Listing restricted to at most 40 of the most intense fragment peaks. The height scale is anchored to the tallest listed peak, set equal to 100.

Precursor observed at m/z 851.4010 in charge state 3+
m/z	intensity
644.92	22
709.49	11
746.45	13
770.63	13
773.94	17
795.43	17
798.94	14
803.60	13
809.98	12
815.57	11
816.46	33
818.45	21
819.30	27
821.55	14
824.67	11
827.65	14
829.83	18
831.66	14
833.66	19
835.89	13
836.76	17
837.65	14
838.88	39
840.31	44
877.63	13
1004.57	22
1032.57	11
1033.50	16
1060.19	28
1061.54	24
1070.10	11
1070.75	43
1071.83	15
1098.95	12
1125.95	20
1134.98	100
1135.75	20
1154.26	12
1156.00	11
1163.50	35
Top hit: [Carbamidomethyl]-VKEMTERLEDEEEMNAELTAK (very low) or VK[Carbamidomethyl]EMTERLEDEEEMNAELTAK (very low)
Measured neutral mass: 2551.181 Da
Identified fragments for the first candidate: 1134.98 y19 2+, 1004.57 y17 2+, 644.92 b10 2+, 773.94 b12 2+, 746.45 y7, 877.63 y8, 1070.10 y18 2+, 709.49 b11 2+

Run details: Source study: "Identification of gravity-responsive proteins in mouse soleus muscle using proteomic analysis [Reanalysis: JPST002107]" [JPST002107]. The analysed material came from Mus musculus. Recorded for this sample: strain: C57BL/6J; material: soleus muscle; treatment: hindlimb unloading. Digestion: trypsin. Spectra were acquired on LTQ Orbitrap Elite. Low-resolution MS/MS; allow 0.5 m/z on fragment masses.